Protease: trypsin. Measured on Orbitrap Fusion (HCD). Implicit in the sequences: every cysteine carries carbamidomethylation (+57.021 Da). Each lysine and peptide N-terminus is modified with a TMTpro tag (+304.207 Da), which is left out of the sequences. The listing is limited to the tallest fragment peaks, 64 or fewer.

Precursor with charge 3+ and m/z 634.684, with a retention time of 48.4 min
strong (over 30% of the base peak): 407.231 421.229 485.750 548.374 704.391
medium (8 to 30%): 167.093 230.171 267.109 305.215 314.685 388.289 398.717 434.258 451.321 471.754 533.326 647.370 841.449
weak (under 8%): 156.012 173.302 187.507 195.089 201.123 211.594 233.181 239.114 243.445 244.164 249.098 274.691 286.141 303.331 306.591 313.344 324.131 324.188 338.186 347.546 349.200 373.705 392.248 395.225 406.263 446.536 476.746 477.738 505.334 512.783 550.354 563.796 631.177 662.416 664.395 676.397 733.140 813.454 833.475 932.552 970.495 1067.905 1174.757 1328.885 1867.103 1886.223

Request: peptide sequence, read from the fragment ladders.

The precursor appears at m/z 634.684 with charge 3+; its neutral mass is 1901.030 Da.

y ladder, starting at 19.018 for water plus a proton, read from the C-terminus:
y1 451.321: +432.303 = K(+304.21)
y2 548.374: +97.053 = P
y3 662.416: +114.042 = N
y5 833.475: +171.059 = possibly G + N
y6 932.552: +99.077 = V
What remains between the final y ion and the whole peptide (MH+)? 969.49 = a gap of unknown composition

b ions in order from the N-terminus, measured from a proton (1.007):
b1 434.258: +433.251 = E with the terminal +304.21
b2 533.326: +99.068 = V
b3 647.370: +114.044 = N
b4 704.391: +57.021 = G
b5 841.449: +137.058 = H
b6 970.495: +129.046 = E

So far the sequence reads EVNGHEV[171.059]NPK, with masses in place of the unread parts.

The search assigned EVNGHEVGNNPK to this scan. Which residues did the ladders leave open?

Gap 171.059 -> GN (171.064)
The peptide's calculated mass is 1901.025 Da.

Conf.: high, 99%
Marked peaks: b4 (704.391), y2 (548.374), b5^2 (421.229), b6^2 (485.750), b1 (434.258), y1 (451.321), b3 (647.370), int. GH-CO (167.093), tag ion (305.215), b5 (841.449), b2 (533.326), int. HE (267.109), y3 (662.416), y5 (833.475), y2^2 (274.691), a5 (813.454), y6 (932.552), int. GHE (324.131), b8^2 (563.796), b6 (970.495), int. HE-CO (239.114), int. GH (195.089), a4 (676.397), b6-H2O^2 (476.746), int. EVG (286.141), int. HE-H2O (249.098), a1 (406.263), a2 (505.334)